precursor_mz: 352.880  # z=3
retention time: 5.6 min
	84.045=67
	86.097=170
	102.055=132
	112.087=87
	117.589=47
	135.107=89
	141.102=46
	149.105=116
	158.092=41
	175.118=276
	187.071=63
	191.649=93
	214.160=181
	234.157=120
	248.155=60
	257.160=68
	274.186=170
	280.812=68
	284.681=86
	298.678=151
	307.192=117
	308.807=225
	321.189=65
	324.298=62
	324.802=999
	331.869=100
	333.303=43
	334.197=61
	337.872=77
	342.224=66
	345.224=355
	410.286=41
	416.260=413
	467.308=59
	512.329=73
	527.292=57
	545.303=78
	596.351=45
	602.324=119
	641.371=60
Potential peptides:
* RK[+57.0215]LGEAAVR: 75%
Annotation:
* 84.05 = immonium E-H2O
* 86.10 = immonium L/I
* 102.06 = immonium E
* 112.09 = immonium R-NH3
* 158.09 = y1-NH3
* 175.12 = y1
* 248.16 = b4-NH3++
* 257.16 = y2-NH3
* 274.19 = y2
* 321.19 = b5++
* 342.22 = b2
* 345.22 = y3
* 416.26 = y4
* 512.33 = b4
* 527.29 = y5-H2O
* 545.30 = y5
* 602.32 = y6
* 641.37 = b5

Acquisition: Sample species: Mus musculus. Recorded for this sample: treatment: anti-MCCA antibody pull-down. Digestion enzyme: trypsin. The instrument in this experiment was Q Exactive; ions were fragmented by HCD.